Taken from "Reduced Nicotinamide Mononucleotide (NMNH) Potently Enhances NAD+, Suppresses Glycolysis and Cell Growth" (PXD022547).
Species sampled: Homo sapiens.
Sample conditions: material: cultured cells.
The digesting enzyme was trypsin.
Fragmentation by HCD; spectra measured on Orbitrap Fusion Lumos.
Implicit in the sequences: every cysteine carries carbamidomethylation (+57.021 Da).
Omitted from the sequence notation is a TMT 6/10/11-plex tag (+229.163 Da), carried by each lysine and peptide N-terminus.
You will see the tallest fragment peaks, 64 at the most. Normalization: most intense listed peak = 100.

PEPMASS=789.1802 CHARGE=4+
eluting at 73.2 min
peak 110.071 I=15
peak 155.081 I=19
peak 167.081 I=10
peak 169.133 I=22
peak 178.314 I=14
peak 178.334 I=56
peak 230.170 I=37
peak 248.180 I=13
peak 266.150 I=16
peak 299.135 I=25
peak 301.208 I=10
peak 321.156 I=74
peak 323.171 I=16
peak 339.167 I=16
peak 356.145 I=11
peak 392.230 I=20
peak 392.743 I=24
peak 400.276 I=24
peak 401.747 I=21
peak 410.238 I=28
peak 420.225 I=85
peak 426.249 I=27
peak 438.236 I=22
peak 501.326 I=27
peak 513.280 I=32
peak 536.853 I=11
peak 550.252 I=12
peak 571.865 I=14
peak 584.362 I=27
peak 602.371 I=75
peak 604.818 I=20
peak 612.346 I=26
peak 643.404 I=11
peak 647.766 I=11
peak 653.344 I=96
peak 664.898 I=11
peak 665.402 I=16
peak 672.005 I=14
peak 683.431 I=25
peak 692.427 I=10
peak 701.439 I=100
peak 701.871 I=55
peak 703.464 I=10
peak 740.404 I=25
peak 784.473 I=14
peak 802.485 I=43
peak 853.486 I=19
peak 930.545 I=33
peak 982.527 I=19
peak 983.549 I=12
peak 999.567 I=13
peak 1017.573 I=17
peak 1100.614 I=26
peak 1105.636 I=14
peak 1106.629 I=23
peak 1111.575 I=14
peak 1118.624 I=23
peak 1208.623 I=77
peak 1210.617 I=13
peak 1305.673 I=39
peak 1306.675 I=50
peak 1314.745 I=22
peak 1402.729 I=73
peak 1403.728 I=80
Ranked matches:
1. AVTTVTQSTPVPGPSVPPPEELQVSPGPR (prob. 99%)
PTMs: only the fixed ones
Elemental formula: C137[13C]4H230N35[15N]O45
Backbone bonds with an ion: 20 of 28
From protein: Host cell factor 1 (HCFC1, P51610)
Position in protein: 1483-1511
Species: Homo sapiens
Precursor neutral mass: 3152.692 Da
Stretches of unproven order: P10-V11, P12-V16, P26-R29
Ion assignments: 155.08 = PG internal | 230.17 = intact tag | 301.21 = b1 | 339.17 = PGPS internal | 356.15 = PEE internal | 400.28 = b2 | 426.25 = y4 | 438.24 = PGPSV internal | 501.33 = b3 | 513.28 = y5 | 550.25 = PPPEE internal | 584.36 = b4-H2O | 602.37 = b4 | 604.82 = y11++ | 612.35 = y6 | 653.34 = y12++ | 683.43 = b5-H2O | 701.44 = b5 | 701.87 = y13++ | 740.40 = y7 | 784.47 = b6-H2O | 802.49 = b6 | 853.49 = y8 | 930.55 = b7 | 982.53 = y9 | 999.57 = b8-H2O | 1017.57 = b8 | 1100.61 = b9-H2O | 1111.58 = y10 | 1118.62 = b9 | 1208.62 = y11 | 1305.67 = y12 | 1306.68 = y12 isotope | 1314.75 = b11 | 1402.73 = y13 | 1403.73 = y13 isotope